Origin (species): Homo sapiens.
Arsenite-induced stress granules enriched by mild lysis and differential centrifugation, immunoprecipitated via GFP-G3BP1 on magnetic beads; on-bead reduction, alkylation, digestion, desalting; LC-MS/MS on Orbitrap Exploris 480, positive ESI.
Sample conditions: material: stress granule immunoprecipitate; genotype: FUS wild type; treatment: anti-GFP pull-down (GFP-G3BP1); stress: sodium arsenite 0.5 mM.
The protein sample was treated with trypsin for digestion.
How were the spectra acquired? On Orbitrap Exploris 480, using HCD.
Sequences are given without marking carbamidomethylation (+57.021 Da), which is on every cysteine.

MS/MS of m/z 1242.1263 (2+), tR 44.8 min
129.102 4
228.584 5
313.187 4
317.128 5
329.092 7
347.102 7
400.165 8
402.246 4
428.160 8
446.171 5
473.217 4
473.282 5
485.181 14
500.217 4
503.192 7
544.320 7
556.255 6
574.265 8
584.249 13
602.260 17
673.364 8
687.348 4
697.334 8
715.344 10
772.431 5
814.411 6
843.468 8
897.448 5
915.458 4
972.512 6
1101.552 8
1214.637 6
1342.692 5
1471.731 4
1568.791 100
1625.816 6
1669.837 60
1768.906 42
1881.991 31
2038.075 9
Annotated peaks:
402.246,y3 +INR
473.282,y4 +A
544.320,y5 +A
673.364,y6 +E
772.431,y7 +V
843.468,y8 +A
972.512,y9 +E
1101.552,y10 +E
1214.637,y11 +I
1342.692,y12 +Q
1471.731,y13 +E
1568.791,y14 +P
1669.837,y15 +T
1768.906,y16 +V
1881.991,y17 +I
2038.075,y19 +GV
347.102,b3 +ECG
446.171,b4 +V
503.192,b5 +G
602.260,b6 +V
715.344,b7 +I
814.411,b8 +V
915.458,b9 +T
329.092,b3-H2O
428.160,b4-H2O
485.181,b5-H2O
584.249,b6-H2O
697.334,b7-H2O
897.448,b9-H2O
574.265,a6
687.348,a7
313.187,internal GVGV
317.128,internal CGV
Putative peptide: ECGVGVIVTPEQIEEAVEAAINR (0.99)
Mods: only the fixed ones; Elemental formula: C105H175N29O38S; Theoretical neutral mass: 2482.2374 Da; Matched intensity: 92%; Protein's organism: Homo sapiens; Observed mass: 2482.238 Da; Stretches of unproven order: E1-G3, I21-R23